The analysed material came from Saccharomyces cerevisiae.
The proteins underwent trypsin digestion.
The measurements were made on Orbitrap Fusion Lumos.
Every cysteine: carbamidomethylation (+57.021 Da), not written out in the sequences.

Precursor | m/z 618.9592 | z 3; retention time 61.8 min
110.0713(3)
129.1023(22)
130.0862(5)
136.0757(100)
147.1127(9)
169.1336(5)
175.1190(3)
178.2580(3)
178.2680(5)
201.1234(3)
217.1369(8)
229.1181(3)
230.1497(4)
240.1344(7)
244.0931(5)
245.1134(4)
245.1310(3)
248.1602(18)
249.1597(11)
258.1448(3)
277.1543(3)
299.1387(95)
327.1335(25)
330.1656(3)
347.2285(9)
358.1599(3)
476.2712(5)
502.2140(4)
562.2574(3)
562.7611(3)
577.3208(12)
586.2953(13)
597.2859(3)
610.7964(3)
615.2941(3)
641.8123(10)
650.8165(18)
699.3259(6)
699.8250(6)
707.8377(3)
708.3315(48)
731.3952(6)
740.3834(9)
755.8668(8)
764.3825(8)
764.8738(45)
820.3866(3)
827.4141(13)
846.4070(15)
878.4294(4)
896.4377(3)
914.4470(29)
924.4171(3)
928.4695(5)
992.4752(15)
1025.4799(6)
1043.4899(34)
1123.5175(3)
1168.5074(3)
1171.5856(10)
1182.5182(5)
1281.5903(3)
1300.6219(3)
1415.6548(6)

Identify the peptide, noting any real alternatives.
YYIN(+0.98)EKESSYTEVTK
P(correct): 99%

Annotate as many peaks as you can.
129.1023 -> y1-H2O, 130.0862 -> y1-NH3, 136.0757 -> immonium Y, 147.1127 -> y1, 201.1234 -> int VT, 229.1181 -> int IN(+0.98), 230.1497 -> y2-H2O, 240.1344 -> int EK-H2O, 248.1602 -> y2, 249.1597 -> int YI-CO, 258.1448 -> int EK, 277.1543 -> int YI, 299.1387 -> a2, 327.1335 -> b2, 330.1656 -> int TEV, 347.2285 -> y3, 358.1599 -> int IN(+0.98)E, 476.2712 -> y4, 502.2140 -> int N(+0.98)EKE, 577.3208 -> y5, 586.2953 -> y10²⁺, 641.8123 -> y11-H2O²⁺, 650.8165 -> y11²⁺, 699.3259 -> y12-H2O²⁺, 699.8250 -> y12-H2O²⁺ iso1, 708.3315 -> y12²⁺, 740.3834 -> y6, 755.8668 -> y13-H2O²⁺, 764.8738 -> y13²⁺, 827.4141 -> y7, 846.4070 -> y14²⁺, 896.4377 -> y8-H2O, 914.4470 -> y8, 1025.4799 -> y9-H2O, 1043.4899 -> y9, 1171.5856 -> y10, 1300.6219 -> y11, 1415.6548 -> y12

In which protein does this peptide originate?
Structural maintenance of chromosomes protein 4 (SMC4, Q12267), residues 270 to 284.

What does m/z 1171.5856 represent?
m/z 1171.5856 represents y10, namely the last 10 residues (KESSYTEVTK), charge 1+.